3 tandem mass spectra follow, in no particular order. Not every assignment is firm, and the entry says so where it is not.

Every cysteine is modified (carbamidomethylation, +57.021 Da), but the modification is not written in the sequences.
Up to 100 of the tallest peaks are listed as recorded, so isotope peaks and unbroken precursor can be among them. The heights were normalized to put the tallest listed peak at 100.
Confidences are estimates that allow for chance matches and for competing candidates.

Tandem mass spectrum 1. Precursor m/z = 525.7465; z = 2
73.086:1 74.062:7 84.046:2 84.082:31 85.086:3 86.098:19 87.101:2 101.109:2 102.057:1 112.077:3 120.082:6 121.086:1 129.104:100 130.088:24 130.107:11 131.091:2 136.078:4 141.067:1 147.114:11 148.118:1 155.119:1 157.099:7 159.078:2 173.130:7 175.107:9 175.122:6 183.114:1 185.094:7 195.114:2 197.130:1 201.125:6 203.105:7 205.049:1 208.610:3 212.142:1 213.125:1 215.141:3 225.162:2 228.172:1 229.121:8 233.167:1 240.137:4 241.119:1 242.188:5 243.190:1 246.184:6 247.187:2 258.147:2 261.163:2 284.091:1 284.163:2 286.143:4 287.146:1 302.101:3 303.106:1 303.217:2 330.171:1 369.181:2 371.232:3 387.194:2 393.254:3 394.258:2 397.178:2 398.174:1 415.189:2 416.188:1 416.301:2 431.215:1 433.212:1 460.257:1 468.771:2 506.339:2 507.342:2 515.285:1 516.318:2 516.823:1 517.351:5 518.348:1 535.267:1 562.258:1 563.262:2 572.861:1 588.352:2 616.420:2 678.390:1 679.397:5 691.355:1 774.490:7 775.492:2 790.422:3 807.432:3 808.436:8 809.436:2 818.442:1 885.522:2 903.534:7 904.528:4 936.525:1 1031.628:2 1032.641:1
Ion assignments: nothing assigned
ID: not identified

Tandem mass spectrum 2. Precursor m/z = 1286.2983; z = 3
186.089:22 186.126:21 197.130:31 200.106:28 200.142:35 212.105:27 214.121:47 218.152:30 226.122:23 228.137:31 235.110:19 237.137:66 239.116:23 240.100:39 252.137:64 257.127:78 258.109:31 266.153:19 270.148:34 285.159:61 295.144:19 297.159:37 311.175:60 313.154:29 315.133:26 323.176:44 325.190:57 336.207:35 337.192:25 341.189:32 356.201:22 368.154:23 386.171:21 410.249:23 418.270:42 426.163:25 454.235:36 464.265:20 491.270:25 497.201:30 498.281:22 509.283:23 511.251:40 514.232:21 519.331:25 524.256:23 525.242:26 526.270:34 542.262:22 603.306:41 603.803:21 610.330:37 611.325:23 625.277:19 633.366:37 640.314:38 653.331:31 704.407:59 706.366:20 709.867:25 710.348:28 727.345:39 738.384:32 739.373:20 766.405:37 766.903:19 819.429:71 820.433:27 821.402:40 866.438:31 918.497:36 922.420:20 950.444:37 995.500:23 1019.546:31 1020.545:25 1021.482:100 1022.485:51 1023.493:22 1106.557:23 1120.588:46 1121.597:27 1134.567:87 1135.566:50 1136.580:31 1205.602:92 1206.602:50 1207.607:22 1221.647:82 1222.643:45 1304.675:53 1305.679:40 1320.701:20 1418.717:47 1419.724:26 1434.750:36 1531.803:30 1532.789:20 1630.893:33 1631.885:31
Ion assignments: nothing assigned
ID: no confident match

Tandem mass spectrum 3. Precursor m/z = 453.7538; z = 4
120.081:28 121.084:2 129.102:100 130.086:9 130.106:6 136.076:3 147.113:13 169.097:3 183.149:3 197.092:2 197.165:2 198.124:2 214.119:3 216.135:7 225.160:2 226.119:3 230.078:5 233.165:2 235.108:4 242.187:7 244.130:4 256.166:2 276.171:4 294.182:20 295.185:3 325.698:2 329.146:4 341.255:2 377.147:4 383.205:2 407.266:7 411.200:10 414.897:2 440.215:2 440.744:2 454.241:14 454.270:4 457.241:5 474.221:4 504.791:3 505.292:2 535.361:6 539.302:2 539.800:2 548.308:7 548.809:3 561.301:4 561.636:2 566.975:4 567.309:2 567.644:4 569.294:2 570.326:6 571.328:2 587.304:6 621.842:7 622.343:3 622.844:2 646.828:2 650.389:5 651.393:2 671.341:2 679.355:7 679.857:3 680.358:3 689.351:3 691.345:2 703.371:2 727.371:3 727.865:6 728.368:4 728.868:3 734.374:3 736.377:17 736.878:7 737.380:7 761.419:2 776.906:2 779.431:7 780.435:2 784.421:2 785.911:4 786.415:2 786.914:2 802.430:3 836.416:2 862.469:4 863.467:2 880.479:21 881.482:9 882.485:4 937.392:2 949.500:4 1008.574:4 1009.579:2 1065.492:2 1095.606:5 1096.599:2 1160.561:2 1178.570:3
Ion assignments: nothing assigned
ID: not identified

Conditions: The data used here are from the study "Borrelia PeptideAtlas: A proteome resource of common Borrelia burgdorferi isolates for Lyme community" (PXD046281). The sample is from Borreliella burgdorferi. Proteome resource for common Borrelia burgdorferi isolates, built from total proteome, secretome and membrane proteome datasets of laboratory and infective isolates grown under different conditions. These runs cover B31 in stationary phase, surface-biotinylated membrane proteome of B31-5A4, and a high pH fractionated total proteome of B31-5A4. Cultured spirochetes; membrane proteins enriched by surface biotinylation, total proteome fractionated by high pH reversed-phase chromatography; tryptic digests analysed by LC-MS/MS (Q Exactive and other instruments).